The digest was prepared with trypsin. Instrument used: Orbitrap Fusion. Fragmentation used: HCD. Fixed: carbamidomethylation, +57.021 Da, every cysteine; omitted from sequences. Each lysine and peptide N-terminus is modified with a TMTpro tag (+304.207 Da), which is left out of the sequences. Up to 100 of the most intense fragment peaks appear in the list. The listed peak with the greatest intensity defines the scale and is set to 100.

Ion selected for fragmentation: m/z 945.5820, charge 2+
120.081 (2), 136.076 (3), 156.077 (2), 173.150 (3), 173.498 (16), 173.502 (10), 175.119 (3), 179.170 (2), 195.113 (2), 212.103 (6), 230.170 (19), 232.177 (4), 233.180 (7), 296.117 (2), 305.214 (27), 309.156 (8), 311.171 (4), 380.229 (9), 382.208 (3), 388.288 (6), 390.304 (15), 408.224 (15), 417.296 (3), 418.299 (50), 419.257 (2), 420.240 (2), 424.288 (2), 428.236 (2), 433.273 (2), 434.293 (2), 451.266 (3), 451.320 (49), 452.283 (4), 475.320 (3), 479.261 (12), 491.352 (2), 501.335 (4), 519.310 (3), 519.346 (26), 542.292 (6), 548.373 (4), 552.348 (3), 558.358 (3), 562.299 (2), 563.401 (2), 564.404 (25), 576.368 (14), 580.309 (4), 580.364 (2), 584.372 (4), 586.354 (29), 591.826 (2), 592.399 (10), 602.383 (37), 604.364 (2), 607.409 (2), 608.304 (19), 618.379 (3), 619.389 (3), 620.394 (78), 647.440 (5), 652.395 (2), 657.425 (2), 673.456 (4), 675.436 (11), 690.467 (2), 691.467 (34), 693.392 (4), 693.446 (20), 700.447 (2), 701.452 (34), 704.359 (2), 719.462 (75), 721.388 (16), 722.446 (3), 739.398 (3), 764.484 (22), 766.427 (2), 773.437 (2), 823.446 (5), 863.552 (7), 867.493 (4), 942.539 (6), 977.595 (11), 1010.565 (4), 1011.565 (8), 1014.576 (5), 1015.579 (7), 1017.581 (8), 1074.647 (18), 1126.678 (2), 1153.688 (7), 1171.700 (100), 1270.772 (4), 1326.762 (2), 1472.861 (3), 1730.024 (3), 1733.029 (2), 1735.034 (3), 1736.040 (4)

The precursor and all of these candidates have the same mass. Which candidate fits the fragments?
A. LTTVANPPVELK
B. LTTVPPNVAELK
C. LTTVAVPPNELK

Option B. The matched b and y ions number 12 for A, 17 for B and 12 for C.

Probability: 0.99
Fragment ions:
internal PP: 195.113
internal PN: 212.103
whole tag: 305.214
internal PPN: 309.156
internal PNV: 311.171
internal PNVA: 382.208
a1: 390.304
internal VPPN: 408.224
b1: 418.299
y1-NH3: 434.293
y1: 451.320
internal PPNVA: 479.261
a2: 491.352
b2-H2O: 501.335
b2: 519.346
y2: 564.404
y8++: 586.354
a3: 592.399
b3-H2O: 602.383
internal PPNVAE: 608.304
b3: 620.394
y3-H2O: 675.436
a4: 691.467
y3: 693.446
b4-H2O: 701.452
b4: 719.462
y4: 764.484
y5: 863.552
y6: 977.595
y7: 1074.647
b8: 1126.678
y8-H2O: 1153.688
y8: 1171.700
y9: 1270.772
b10: 1326.762
y11: 1472.861